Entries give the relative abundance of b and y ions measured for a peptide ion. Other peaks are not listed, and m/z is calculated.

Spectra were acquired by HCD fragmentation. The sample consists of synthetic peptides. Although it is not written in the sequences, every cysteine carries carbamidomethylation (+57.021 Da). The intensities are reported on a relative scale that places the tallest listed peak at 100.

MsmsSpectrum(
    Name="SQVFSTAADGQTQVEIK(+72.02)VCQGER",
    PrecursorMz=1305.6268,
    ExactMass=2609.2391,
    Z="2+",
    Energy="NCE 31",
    mass=[175.119, 216.098, 304.162, 315.166, 361.183, 462.235, 489.242, 549.267, 650.314, 721.352, 792.389, 823.912, 852.423, 907.416, 909.936, 1031.497, 1092.496, 1198.082, 1420.670, 1662.797, 1703.838, 1961.981],
    rel=[36, 100, 6, 78, 39, 30, 14, 6, 11, 7, 6, 2, 5, 16, 1, 1, 11, 3, 3, 1, 8, 9],
    ann=["y1", "b2", "y2", "b3", "y3", "b4", "y4", "b5", "b6", "b7", "b8", "y13++", "y14++", "b9", "y15++", "y18++", "b11", "y21++", "b14", "b16", "y14", "b18"]
)

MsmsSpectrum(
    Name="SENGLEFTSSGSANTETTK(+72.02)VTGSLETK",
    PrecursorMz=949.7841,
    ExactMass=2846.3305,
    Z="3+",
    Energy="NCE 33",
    mass=[147.113, 217.082, 248.160, 331.125, 377.203, 388.146, 490.287, 501.230, 577.319, 630.273, 634.341, 735.388, 777.341, 834.457, 878.389, 985.482, 1034.573, 1135.620, 1196.507, 1236.668, 1365.711, 1466.758, 1580.801],
    rel=[19, 13, 34, 9, 18, 17, 10, 10, 17, 6, 45, 100, 3, 62, 3, 3, 26, 23, 3, 27, 11, 7, 6],
    ann=["y1", "b2", "y2", "b3", "y3", "b4", "y4", "b5", "y5", "b6", "y6", "y7", "b7", "y8", "b8", "y19++", "y9", "y10", "b12", "y11", "y12", "y13", "y14"]
)

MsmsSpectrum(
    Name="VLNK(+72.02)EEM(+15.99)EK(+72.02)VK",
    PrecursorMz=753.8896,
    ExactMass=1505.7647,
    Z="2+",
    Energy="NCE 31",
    mass=[147.113, 213.160, 246.181, 327.203, 393.206, 426.213, 446.297, 490.734, 527.319, 575.340, 590.792, 647.813, 704.355, 722.375, 785.404, 851.418, 932.439, 980.461, 1061.482, 1180.577, 1261.598, 1294.620, 1360.667],
    rel=[100, 65, 11, 21, 3, 2, 17, 12, 8, 3, 5, 20, 1, 25, 3, 40, 2, 54, 1, 12, 3, 36, 11],
    ann=["y1", "b2", "y2", "b3", "b6++", "y6++", "y3", "y7++", "b4", "y4", "y8++", "y9++", "y10++", "y5", "b6", "y6", "b7", "y7", "b8", "y8", "b9", "y9", "b10"]
)

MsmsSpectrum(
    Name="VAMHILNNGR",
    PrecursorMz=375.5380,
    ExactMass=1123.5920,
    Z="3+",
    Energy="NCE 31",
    mass=[171.113, 173.595, 175.119, 220.110, 230.617, 232.140, 276.652, 287.159, 302.153, 343.701, 346.183, 390.215, 412.230, 439.212, 447.237, 460.226, 477.751, 513.269, 552.296, 573.310, 665.380, 686.394, 779.423, 823.453],
    rel=[14, 1, 22, 1, 1, 8, 2, 1, 1, 1, 16, 1, 100, 12, 1, 47, 25, 54, 6, 88, 1, 76, 1, 17],
    ann=["b2", "y3++", "y1", "b4++", "y4++", "y2", "b5++", "y5++", "b3", "y6++", "y3", "b7++", "y7++", "b4", "b8++", "y4", "y8++", "y9++", "b5", "y5", "b6", "y6", "b7", "y7"]
)

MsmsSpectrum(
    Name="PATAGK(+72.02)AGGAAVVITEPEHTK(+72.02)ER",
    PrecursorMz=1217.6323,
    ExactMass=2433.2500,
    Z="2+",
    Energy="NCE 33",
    mass=[169.097, 175.119, 270.145, 341.182, 398.203, 598.320, 605.325, 669.357, 742.384, 755.399, 826.436, 854.437, 925.474, 968.480, 1024.542, 1097.522, 1123.611, 1133.587, 1198.570, 1236.695, 1311.654, 1410.722, 1466.785, 1509.791, 1580.828, 1651.865, 1708.886, 1765.908, 1836.945],
    rel=[7, 23, 25, 13, 10, 34, 10, 21, 30, 6, 6, 18, 29, 100, 26, 16, 19, 9, 63, 7, 74, 65, 6, 39, 36, 14, 16, 67, 41],
    ann=["b2", "y1", "b3", "b4", "b5", "b6", "y4", "b7", "y5", "y12++", "y14++", "b10", "b11", "y7", "b12", "y8", "b13", "y21++", "y9", "b14", "y10", "y11", "b16", "y12", "y13", "y14", "y15", "y16", "y17"]
)

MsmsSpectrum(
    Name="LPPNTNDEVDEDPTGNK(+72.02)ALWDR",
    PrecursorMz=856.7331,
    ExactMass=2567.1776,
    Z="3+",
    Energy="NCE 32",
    mass=[175.119, 211.144, 290.146, 422.240, 476.225, 487.756, 516.267, 523.287, 566.791, 589.309, 615.317, 637.330, 660.346, 672.831, 752.357, 794.866, 860.462, 881.400, 954.927, 974.505, 980.468, 1031.527, 1095.495, 1132.575, 1224.538, 1229.627, 1339.565, 1344.654, 1537.665, 1588.724],
    rel=[100, 38, 45, 14, 68, 5, 1, 1, 3, 43, 86, 6, 92, 5, 7, 2, 22, 32, 7, 25, 23, 57, 24, 22, 2, 28, 13, 6, 1, 1],
    ann=["y1", "b2", "y2", "b4", "y3", "y7++", "y8++", "b5", "y9++", "y4", "y10++", "b6", "y5", "y11++", "b7", "y13++", "y6", "b8", "b17++", "y7", "b9", "y8", "b10", "y9", "b11", "y10", "b12", "y11", "b14", "y13"]
)

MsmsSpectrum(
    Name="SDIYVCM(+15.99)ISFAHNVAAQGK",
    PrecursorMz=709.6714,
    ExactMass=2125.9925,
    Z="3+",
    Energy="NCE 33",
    mass=[147.113, 203.066, 204.134, 316.150, 332.193, 344.193, 403.230, 412.722, 448.241, 474.267, 479.214, 521.775, 565.291, 573.336, 578.282, 621.833, 687.378, 695.351, 824.437, 895.474, 1042.543, 1129.575, 1232.533, 1242.659, 1389.694],
    rel=[34, 49, 51, 100, 41, 8, 31, 11, 8, 39, 17, 7, 24, 17, 5, 16, 33, 21, 45, 37, 32, 85, 7, 26, 4],
    ann=["y1", "b2", "y2", "b3", "y3", "y7++", "y4", "y8++", "y9++", "y5", "b4", "y10++", "y11++", "y6", "b5", "y12++", "y7", "y13++", "y8", "y9", "y10", "y11", "b10", "y12", "y13"]
)